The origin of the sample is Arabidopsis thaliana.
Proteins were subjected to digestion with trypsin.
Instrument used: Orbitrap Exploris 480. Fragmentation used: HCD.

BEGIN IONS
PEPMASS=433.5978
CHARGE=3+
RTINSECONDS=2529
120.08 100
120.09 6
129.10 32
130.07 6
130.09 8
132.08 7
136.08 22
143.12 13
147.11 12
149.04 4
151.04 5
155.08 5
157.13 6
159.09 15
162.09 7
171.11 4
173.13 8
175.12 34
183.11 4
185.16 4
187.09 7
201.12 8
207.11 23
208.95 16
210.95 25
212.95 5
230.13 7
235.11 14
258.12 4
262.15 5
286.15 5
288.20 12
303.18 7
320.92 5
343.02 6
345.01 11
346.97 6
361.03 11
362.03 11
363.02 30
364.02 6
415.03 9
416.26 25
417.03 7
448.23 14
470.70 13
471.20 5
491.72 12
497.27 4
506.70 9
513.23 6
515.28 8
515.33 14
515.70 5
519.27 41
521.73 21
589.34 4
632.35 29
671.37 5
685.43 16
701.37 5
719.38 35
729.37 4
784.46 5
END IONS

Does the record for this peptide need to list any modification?
No, there is none to report.

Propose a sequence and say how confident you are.
KDATVVGLVLQR (confident)

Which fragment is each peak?
175.12 y1 | 416.26 y3 | 685.43 y6 | 515.33 y4 | 515.28 b5 | 303.18 y2 | 286.15 y2-NH3 | 671.37 b7 | 784.46 b8 | 497.27 b5-H2O

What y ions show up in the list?
y1, y2, y3, y4 and y6.

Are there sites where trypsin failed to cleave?
The count is 1, after K1.

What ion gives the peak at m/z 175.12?
Peak at m/z 175.12, assigned y1: the last residue (R), charge 1+.

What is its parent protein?
Magnesium-chelatase subunit ChlH, chloroplastic (CHLH, Q9FNB0), residues 319 to 330; the same sequence is also encoded elsewhere (other genes: 1).